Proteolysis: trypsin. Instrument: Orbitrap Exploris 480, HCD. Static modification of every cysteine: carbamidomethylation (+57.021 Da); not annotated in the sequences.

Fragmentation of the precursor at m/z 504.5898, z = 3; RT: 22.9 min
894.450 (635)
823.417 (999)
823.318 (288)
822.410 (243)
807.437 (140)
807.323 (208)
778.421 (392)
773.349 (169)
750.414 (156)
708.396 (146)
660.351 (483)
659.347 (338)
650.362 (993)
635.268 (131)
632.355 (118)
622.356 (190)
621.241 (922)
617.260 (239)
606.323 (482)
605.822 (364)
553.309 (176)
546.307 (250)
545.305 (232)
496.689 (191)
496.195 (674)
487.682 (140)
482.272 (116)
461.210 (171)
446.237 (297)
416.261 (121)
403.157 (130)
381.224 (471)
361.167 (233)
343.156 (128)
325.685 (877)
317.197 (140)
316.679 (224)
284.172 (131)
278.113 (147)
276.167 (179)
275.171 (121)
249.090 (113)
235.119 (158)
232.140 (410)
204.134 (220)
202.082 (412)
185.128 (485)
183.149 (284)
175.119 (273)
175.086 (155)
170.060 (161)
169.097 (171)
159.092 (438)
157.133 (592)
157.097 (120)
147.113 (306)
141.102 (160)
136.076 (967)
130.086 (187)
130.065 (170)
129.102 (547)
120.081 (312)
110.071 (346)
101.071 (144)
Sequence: DGTM[Oxidation]TLVGAPATPHK
Est. probability: 0.99
Calculated monoisotopic mass: 1510.7450 Da
Error: +1.7 ppm
Bond coverage: 8 of 14
Identified fragments:
H immonium: 110.071
y(1)-H2O+: 129.102
y(1)-NH3+: 130.086
y(1)+: 147.113
y(2)+: 284.172
y(6)-H2O++: 316.679
y(6)++: 325.685
y(3)+: 381.224
y(4)+: 482.272
y(5)+: 553.309
b(6)-H2O+: 617.260
y(6)-H2O+: 632.355
b(6)+: 635.268
y(6)+: 650.362
b(8)-H2O+: 773.349
y(8)+: 778.421
Likely co-fragmented peptide: IAYNVEAAR (2+, m/z 503.77): y(1)+ 175.119, b(2)+ 185.128, y(4)+ 446.237, y(5)+ 545.305, y(6)+ 659.347, y(7)+ 822.410